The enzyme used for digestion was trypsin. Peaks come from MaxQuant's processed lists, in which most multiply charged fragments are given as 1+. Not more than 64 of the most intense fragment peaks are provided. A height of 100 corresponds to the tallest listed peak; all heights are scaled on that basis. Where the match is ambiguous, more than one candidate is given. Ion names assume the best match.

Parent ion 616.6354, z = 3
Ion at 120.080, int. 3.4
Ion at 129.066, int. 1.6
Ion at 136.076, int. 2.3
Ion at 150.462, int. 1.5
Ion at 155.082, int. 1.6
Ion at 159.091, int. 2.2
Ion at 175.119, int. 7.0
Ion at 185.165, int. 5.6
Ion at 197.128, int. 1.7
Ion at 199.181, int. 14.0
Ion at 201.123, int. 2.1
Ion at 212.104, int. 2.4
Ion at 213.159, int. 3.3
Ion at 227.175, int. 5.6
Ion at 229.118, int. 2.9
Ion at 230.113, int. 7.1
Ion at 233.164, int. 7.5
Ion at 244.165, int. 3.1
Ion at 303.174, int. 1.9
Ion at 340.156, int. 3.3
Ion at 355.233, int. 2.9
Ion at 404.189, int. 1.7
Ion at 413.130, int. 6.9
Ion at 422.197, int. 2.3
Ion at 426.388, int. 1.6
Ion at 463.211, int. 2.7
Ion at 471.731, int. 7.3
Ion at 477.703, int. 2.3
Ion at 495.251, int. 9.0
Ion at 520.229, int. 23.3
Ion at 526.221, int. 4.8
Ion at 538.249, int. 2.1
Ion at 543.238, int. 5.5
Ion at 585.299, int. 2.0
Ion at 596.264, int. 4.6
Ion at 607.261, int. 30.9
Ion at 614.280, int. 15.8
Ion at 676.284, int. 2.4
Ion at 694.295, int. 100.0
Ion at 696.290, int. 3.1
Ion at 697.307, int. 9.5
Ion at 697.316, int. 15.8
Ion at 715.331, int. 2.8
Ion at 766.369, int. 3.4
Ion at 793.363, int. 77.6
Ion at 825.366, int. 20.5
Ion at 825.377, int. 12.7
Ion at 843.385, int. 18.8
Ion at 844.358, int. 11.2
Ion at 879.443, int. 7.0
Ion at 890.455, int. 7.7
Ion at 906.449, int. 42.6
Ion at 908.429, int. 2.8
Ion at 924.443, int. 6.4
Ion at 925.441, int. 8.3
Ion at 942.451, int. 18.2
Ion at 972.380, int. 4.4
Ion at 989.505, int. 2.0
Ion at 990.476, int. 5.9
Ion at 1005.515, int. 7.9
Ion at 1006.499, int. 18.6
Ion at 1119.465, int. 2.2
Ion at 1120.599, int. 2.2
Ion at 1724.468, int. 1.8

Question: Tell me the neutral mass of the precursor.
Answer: First m/z − 1.00728, then × 3: 1846.884 Da.

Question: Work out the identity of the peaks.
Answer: {"y1 +R": 175.119, "y3 +AG": 303.174, "y4 +C[+57.0215]": 463.211, "y5 +G": 520.229, "y6 +S": 607.261, "y7 +S": 694.295, "y8 +V": 793.363, "y9 +L": 906.449, "y10 +V": 1005.515, "b5": 543.238, "b6 +A": 614.280, "b7 +T": 715.331, "b8 +Q": 843.385, "b9 +V": 942.451, "y7-H2O": 676.284, "b4-NH3": 413.130, "b5-NH3": 526.221, "b6-H2O": 596.264, "b7-H2O": 697.316, "b8-H2O": 825.377, "b9-H2O": 924.443, "internal-AG": 129.066, "internal-VL-CO": 185.165, "internal-DL-CO": 201.123, "internal-TQ-H2O": 212.104, "internal-VL": 213.159, "internal-DL": 229.118, "internal-TQ": 230.113}

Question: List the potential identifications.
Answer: {"QADDLATQVLVSSGC[+57.0215]AGR": "99%"}